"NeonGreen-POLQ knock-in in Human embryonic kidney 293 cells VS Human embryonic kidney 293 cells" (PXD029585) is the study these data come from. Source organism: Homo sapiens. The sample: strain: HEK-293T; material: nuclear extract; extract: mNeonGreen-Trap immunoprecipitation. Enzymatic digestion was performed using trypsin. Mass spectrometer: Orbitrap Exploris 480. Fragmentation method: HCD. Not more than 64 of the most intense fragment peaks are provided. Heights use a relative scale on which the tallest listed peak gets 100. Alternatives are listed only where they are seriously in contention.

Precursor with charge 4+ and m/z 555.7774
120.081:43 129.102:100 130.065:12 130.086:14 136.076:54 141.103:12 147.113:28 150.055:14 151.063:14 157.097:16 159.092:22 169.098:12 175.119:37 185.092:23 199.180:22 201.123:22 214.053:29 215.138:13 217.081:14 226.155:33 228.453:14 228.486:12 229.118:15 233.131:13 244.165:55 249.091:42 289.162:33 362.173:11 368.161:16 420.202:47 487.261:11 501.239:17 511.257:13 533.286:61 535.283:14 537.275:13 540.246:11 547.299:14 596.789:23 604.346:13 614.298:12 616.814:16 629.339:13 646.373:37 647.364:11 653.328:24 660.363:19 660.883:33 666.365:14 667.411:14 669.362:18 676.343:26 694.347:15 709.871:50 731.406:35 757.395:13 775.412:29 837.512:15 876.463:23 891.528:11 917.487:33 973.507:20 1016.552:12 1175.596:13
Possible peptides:
1) GSERPSTSSVSEVWAEDRIK - high
Modifications: none
Elemental formula: C93H150N28O35
Cleavages seen: 8 of 19
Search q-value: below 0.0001
Protein: Tudor domain-containing protein 3 (TDRD3, Q9H7E2)
Protein's organism: Homo sapiens
Order not fixed by the main ion series: G1-S6, T7-S8, S9-V10, S11-E12, E16-I19
Matched peaks:
  129.102 y1-H2O
  130.086 y1-NH3
  147.113 y1
  159.092 immonium W
  614.298 b6
  616.814 y10 2+
  660.363 y5
  709.871 y12 2+
  731.406 y6
  917.487 y7
  1016.552 y8
Likely interfering peptide: EKGHLEPTELLMNR (3+, m/z 556.29): y1 175.119, y2 289.162, y3 420.202, y4 533.286, y5 646.373, y6 775.412, y7 876.463